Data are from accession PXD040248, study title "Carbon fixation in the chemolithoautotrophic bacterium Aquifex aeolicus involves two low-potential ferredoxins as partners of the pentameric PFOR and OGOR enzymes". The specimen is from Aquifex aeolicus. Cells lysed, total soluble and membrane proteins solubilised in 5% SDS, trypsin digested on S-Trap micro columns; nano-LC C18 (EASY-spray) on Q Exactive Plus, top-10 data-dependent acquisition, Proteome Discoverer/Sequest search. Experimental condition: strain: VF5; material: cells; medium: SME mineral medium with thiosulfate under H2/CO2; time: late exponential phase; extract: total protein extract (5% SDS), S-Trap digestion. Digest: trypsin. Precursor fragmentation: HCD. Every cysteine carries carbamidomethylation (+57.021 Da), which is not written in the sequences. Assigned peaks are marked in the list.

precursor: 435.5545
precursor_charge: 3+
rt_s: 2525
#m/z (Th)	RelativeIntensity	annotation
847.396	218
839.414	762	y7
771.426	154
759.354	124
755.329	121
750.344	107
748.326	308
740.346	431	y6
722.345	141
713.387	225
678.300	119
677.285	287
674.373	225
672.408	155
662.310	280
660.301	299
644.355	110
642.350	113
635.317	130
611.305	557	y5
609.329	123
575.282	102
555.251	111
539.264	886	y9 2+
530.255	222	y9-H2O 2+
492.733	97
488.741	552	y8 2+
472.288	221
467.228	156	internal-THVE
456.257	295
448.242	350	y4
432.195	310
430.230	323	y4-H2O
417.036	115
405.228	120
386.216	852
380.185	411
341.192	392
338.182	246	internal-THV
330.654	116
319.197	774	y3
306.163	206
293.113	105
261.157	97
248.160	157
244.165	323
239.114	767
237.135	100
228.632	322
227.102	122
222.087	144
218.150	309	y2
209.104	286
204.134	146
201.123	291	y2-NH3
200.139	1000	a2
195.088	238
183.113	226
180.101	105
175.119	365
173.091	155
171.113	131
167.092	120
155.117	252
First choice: NITHVEYETAK
Conf.: secure, 99%
Also possible: none found
Mods: none
Mass error: +0.6 ppm
Matched intensity: 39%
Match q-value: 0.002
Protein match: Elongation factor Tu (tufA, O66429)
Position in protein: 68-78
Taxon: Aquifex aeolicus
Precursor neutral mass: 1303.642 Da
Specificity: one end was not made by the enzyme
Residues whose order the peaks leave open: N1-I2, A10-K11